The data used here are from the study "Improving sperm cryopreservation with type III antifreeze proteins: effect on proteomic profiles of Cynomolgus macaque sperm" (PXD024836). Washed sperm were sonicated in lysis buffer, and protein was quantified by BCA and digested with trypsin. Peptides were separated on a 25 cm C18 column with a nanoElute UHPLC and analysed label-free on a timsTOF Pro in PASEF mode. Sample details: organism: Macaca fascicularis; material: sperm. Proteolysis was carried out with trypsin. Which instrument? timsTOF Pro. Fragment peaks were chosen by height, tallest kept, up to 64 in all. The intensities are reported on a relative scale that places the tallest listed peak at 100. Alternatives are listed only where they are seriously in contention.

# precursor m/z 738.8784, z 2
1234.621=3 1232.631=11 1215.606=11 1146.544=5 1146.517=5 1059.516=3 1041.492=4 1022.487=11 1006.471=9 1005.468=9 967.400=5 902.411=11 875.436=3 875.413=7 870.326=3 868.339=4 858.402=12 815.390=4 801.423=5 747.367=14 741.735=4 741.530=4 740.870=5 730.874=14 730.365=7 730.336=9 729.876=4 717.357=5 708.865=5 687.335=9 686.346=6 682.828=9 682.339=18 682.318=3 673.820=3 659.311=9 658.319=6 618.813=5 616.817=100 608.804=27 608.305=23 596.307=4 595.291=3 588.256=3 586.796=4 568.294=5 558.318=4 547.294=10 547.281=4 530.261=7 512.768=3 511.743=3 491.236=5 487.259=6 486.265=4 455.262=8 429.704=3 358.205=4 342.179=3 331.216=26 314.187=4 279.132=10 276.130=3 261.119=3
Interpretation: LMPLFQAETDRR, firm, 99%
Modifications: none; Elemental formula: C64H105N19O19S; Calculated monoisotopic mass: 1475.7555 Da; Matched intensity: 70%; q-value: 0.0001; Observed mass: 1475.742 Da; Specificity: one end was not made by the enzyme; Order taken from the database: T9-D10
Peak annotations: [(276.130, "internal FQ"), (314.187, "a3"), (331.216, "y2"), (342.179, "b3"), (429.704, "y7-NH3^2"), (455.262, "b4"), (486.265, "internal PLFQ"), (511.743, "y8^2"), (530.261, "y4-NH3"), (547.294, "y4"), (568.294, "y9^2"), (608.305, "y10-NH3^2"), (608.804, "y10-NH3^2 M+1"), (616.817, "y10^2"), (658.319, "y5-H2O"), (659.311, "y5-NH3"), (673.820, "y11-NH3^2"), (682.339, "y11^2"), (686.346, "internal PLFQAE"), (729.876, "parent-H2O^2"), (730.336, "y6-NH3"), (730.365, "parent-NH3^2"), (747.367, "y6"), (801.423, "b7"), (858.402, "y7-NH3"), (875.436, "y7"), (1005.468, "y8-NH3"), (1006.471, "y8-NH3 M+1"), (1022.487, "y8"), (1146.544, "b10"), (1215.606, "y10-NH3"), (1232.631, "y10")]